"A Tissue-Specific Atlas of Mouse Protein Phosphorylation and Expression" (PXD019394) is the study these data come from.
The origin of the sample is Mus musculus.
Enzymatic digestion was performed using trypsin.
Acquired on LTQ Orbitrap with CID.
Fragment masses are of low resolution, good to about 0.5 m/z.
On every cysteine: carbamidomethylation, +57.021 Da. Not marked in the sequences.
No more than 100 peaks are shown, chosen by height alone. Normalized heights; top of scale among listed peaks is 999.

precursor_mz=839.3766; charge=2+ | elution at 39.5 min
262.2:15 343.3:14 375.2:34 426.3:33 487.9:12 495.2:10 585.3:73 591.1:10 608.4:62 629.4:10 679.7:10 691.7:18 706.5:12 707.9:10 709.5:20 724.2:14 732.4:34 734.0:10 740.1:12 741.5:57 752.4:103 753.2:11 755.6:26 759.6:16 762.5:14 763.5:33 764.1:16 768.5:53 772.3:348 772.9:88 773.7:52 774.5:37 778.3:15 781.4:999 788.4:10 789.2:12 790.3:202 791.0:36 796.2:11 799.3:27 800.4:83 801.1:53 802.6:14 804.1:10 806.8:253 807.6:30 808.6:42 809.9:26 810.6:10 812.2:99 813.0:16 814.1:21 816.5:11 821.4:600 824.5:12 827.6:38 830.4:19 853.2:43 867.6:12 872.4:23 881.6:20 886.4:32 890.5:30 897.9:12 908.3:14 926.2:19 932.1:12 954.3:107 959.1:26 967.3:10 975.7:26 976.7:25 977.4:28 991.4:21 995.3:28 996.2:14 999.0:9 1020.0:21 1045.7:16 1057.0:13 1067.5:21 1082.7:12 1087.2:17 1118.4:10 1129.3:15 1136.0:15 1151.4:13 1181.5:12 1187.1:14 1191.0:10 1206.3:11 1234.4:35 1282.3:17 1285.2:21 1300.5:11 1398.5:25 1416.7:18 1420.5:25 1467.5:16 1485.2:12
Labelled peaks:
m/z 375.2: y3
m/z 585.3: y5
m/z 752.4: y6
m/z 853.2: y7
m/z 954.3: y8
m/z 1067.5: y9
m/z 1234.4: y10
m/z 1420.5: y12
m/z 755.6: y7-H3PO4
m/z 426.3: b4-H2O
m/z 995.3: b9-H3PO4
m/z 1398.5: b12-H2O
m/z 790.3: precursor-H3PO4^2+
m/z 753.2: y6 isotope
m/z 996.2: b9-H3PO4 isotope
Putative peptide: EKADS(ph)LTTS(ph)PILSR
Estimated probability: 95%
Chemical formula: C64H114N18O30P2
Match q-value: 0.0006
Protein match: Protein inturned (Intu, Q059U7)
Location: 670-683
Organism: Mus musculus
Observed mass: 1676.739 Da